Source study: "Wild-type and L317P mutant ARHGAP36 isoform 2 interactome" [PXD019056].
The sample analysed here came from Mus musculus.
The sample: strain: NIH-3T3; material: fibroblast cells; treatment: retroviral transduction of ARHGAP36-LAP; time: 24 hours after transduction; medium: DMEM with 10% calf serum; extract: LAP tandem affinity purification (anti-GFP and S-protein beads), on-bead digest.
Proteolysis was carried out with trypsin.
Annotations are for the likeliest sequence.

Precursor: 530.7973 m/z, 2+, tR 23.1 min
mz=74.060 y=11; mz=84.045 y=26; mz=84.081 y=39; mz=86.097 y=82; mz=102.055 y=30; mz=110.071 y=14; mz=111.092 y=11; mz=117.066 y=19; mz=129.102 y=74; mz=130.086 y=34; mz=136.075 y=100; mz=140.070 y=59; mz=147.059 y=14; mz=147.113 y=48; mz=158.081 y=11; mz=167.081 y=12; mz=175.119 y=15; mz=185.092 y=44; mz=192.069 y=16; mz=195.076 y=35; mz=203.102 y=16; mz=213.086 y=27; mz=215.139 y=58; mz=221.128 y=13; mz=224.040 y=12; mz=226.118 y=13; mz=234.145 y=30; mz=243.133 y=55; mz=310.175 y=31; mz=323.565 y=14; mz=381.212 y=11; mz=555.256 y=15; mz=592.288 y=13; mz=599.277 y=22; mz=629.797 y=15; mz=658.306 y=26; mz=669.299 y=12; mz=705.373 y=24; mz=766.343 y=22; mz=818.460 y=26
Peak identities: y1 (147.113), y2 (234.145), y5 (592.288), y6 (705.373), y7 (818.460), b2 (243.133), y1-H2O (129.102), y1-NH3 (130.086), a2 (215.139), E-H2O immonium (84.045), K-NH3 immonium (84.081), L/I immonium (86.097), E immonium (102.055)
Ranking:
* LEIIDKDSK | 99%
Matched intensity: 47% | Observed mass: 1059.580 Da | Order not shown by the fragments: L1-E2, D5-D7